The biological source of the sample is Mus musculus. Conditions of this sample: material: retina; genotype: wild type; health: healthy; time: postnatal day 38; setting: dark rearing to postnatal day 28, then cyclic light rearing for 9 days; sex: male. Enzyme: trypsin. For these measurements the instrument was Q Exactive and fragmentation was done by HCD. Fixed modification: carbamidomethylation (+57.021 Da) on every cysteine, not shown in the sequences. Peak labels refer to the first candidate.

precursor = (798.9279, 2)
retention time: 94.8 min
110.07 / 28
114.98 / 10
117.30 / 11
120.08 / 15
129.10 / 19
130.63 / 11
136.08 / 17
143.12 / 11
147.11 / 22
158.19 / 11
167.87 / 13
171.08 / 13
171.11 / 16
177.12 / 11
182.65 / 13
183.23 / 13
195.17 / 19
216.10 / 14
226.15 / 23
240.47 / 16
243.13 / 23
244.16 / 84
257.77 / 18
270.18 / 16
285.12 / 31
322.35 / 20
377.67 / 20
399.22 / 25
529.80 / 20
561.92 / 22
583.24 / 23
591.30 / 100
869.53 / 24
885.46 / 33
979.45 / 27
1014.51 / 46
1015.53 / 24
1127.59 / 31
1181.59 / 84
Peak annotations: 147.11 (y1); 244.16 (y2); 885.46 (y9); 1014.51 (y10); 1127.59 (y11); 270.18 (b3); 399.22 (b4); 226.15 (y2-18); 1181.59 (y12-17); 591.30 (y12-17(2+)); 129.10 (a2); 143.12 (GL-28 internal); 171.11 (GL internal); 243.13 (LE internal)
Peptide candidates:
  VGLEAIELDDGAAVPK	0.90
Elemental formula: C70H117N17O25; Theoretical neutral mass: 1595.8407 Da; Error: +0.4 ppm; Cleavages seen: 7 of 15; Source protein: Synaptic vesicle 2-related protein (Svop, Q8BFT9); Protein positions: 43-58; Organism: Mus musculus; Order not fixed by the main ion series: V1-L3, L8-V14